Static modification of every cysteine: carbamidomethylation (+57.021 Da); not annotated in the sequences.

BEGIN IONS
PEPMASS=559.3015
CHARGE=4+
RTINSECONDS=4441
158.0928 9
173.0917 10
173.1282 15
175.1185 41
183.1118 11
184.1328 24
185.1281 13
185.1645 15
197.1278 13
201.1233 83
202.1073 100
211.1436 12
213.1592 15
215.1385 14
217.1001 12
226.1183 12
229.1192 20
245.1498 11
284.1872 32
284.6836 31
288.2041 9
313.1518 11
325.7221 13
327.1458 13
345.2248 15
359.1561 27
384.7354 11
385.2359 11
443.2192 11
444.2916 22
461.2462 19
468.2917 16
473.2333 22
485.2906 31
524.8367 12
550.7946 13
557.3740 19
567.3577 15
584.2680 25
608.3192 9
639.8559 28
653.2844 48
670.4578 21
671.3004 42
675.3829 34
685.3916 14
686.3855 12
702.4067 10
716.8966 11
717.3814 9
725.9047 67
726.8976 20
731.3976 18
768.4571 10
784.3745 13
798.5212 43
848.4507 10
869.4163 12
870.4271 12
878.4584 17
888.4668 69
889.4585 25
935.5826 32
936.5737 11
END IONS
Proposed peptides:
1) KDDPQSITADDLHQLLVVAR, probability 0.99
PTMs: none | Precursor mass error: +3.0 ppm | Matched intensity: 55% | Bonds covered: 14 of 19 | Taxon: Mus musculus | Order not fixed by the main ion series: K1-D3, P4-Q5, V18-A19
Peak identities: 175.1185: y1; 345.2248: y3; 444.2916: y4; 557.3740: y5; 670.4578: y6; 798.5212: y7; 935.5826: y8; 468.2917: y8²⁺; 524.8367: y9²⁺; 639.8559: y11²⁺; 675.3829: y12²⁺; 725.9047: y13²⁺; 359.1561: b3; 584.2680: b5; 671.3004: b6; 784.3745: b7; 443.2192: b8²⁺; 158.0928: y1-NH3; 716.8966: y13-H2O²⁺; 717.3814: y13-NH3²⁺; 226.1183: b2-H2O; 653.2844: b6-H2O; 327.1458: b6-H2O²⁺; 173.0917: TA internal; 173.1282: SI-CO internal; 183.1118: SI-H2O internal; 185.1645: LV-CO internal; 197.1278: IT-H2O internal; 201.1233: SI internal; 213.1592: LV internal; 215.1385: IT internal; 229.1192: DL internal; 313.1518: PQS internal

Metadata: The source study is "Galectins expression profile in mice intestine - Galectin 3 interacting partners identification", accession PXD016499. The sample material stems from Mus musculus. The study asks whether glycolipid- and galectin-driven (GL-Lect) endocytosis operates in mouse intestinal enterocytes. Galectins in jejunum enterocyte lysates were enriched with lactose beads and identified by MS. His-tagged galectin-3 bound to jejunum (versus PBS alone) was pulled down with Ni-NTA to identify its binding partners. Proteolytic enzyme: trypsin. How were the ions fragmented? By HCD.